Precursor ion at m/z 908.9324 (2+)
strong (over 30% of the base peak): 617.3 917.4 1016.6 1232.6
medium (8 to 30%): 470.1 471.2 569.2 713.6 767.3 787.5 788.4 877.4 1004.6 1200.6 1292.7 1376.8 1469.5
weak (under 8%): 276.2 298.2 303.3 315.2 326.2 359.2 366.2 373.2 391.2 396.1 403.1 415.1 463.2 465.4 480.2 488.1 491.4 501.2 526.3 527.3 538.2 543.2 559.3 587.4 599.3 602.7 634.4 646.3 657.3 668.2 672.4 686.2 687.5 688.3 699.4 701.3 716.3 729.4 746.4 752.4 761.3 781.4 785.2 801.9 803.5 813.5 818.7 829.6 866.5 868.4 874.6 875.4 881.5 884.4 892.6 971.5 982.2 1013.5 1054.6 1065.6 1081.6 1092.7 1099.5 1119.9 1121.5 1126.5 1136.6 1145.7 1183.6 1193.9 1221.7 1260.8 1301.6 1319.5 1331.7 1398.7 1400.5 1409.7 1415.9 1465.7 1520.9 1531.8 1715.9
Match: TPVEC[Carbamidomethyl]MQALGIPEEDK
Chance of being right: 99%
Modifications: carbamidomethylation on C5
Elemental formula: C76H125N19O28S2
Calculated monoisotopic mass: 1815.8383 Da
Mass error: +6.6 ppm
Explained intensity: 35%
Bonds covered: 9 of 15
Precursor neutral mass: 1815.850 Da
Stretches of unproven order: P2-V3, E4-C5, G10-I11, P12-E13, E14-K16
Peak labels: y3 +EDK = 391.2, y5 +PE = 617.3, y7 +GI = 787.5, y9 +AL = 971.5, y10 +Q = 1099.5, y15 = 1715.9, b3 +TPV = 298.2, b5 +EC[Carbamidomethyl] = 587.4, b8 +MQA = 917.4, b11 +LGI = 1200.6, y3-H2O = 373.2, y5-H2O = 599.3, y6-NH3 = 713.6, y10-H2O = 1081.6, b5-H2O = 569.2, b9-NH3 = 1013.5, b11-NH3 = 1183.6, b13-NH3 = 1409.7, a5 = 559.3

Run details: Species: Leishmania donovani. Mid-log promastigotes lysed in SDS/urea buffer; S-Trap trypsin digestion or short-run SDS-PAGE in-gel digestion with trypsin or chymotrypsin; C18 desalting; nanoLC (180 min gradient, C18) on LTQ-Orbitrap Velos Pro, top-20 DDA with dynamic exclusion. The protease used was trypsin. Measured on LTQ Orbitrap Velos. MS2 resolution: low (0.5 m/z tolerance).